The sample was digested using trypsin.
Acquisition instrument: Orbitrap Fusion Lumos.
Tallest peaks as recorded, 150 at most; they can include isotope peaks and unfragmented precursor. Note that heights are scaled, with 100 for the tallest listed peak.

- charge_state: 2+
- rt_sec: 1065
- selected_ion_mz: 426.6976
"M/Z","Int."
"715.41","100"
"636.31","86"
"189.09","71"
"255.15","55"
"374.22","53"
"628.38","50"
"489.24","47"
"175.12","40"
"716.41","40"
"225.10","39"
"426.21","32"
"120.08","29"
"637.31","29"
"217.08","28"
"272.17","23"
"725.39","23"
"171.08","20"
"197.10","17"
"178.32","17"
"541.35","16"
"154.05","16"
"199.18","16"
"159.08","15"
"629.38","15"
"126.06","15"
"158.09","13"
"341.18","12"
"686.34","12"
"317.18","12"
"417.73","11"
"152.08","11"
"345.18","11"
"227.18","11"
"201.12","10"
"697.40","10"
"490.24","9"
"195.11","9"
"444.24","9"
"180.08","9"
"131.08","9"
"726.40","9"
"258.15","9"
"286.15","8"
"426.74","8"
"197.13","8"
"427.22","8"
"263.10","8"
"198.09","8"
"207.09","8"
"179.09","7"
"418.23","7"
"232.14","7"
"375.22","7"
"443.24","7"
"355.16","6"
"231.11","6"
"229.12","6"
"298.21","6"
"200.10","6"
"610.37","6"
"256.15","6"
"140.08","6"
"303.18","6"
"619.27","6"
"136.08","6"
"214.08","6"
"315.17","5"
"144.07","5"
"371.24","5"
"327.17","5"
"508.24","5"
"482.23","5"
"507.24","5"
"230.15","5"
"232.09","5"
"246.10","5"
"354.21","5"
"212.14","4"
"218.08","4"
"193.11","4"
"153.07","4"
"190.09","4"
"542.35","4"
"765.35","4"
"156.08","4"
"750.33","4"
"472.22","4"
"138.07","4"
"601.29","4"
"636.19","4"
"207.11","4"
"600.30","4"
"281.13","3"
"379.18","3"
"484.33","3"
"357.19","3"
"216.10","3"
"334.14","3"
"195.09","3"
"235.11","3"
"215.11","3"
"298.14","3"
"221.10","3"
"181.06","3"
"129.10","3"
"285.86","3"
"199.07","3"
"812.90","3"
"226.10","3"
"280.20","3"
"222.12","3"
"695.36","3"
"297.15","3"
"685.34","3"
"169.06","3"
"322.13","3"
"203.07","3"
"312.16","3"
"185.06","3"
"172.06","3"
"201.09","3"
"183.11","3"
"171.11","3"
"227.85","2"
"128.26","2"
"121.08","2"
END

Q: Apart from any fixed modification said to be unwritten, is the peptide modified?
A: No reportable modification.

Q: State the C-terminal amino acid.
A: R (arginine).

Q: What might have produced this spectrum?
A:
#1 SEFDAQR - 0.99

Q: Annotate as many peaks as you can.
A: 175.12 = y1 +R | 303.18 = y2 +Q | 374.22 = y3 +A | 489.24 = y4 +D | 636.31 = y5 +F | 765.35 = y6 +E | 217.08 = b2 +SE | 158.09 = y1-NH3 | 286.15 = y2-NH3 | 357.19 = y3-NH3 | 472.22 = y4-NH3 | 199.07 = b2-H2O | 189.09 = a2 | 334.14 = internal FDA | 120.08 = Imm-F | 121.08 = Imm-F iso1 | 190.09 = a2 iso1 | 218.08 = b2 iso1 | 375.22 = y3 iso1 | 490.24 = y4 iso1 | 637.31 = y5 iso1

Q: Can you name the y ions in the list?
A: y1, y2, y3, y4, y5 and y6.

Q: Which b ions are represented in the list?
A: b2.

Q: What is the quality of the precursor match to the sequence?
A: +3.9 ppm, based on a calculated m/z of 426.6959.